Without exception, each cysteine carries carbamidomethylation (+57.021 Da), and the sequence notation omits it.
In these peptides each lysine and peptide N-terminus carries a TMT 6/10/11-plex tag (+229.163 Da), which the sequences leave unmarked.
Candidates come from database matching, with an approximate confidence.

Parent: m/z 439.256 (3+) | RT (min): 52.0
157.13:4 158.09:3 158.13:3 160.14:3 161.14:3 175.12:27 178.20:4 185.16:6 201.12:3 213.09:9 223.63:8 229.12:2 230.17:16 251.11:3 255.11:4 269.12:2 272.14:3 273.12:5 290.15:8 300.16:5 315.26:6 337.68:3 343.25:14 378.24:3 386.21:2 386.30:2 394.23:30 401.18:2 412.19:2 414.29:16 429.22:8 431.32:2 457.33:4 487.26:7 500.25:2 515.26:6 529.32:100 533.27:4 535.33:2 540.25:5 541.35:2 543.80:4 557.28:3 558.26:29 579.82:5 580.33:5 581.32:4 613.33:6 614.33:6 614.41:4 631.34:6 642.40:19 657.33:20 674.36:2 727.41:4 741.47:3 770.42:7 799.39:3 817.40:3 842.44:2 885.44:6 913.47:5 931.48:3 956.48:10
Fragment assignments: 158.09: y1-NH3, 175.12: y1, 201.12: internal DL-CO, 223.63: y3²⁺, 229.12: internal DL, 230.17: tag ion, 272.14: y2-H2O, 273.12: y2-NH3, 290.15: y2, 300.16: internal ADL, 315.26: a1, 337.68: y5²⁺, 343.25: b1, 386.30: a2, 394.23: y6²⁺, 401.18: internal ERD, 414.29: b2, 429.22: y3-NH3, 487.26: y8²⁺, 500.25: internal VERD, 529.32: b3, 557.28: y4-H2O, 558.26: y4-NH3, 614.41: a4, 642.40: b4, 657.33: y5-NH3, 674.36: y5, 741.47: b5, 770.42: y6-NH3, 885.44: y7-NH3, 956.48: y8-NH3
Likeliest peptide: LADLVERDR
Chance of being right: 99%
Competing matches: n/a
Formula: C53[13C]4H99N16[15N]O18
Backbone bonds with an ion: 8 of 8
Measured neutral mass: 1314.746 Da
Stretches of unproven order: none

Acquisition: Species: Mus musculus. Sample conditions: run type: fraction series; material: liver; genotype: Hlcs floxed; time: 24 h fasted; tmt mix: eGFP-injected control and iCre-injected Hlcs liver knockout; fraction: 13. The protease here was trypsin. The fragmentation method was HCD, and the measurements were made on Orbitrap Fusion Lumos.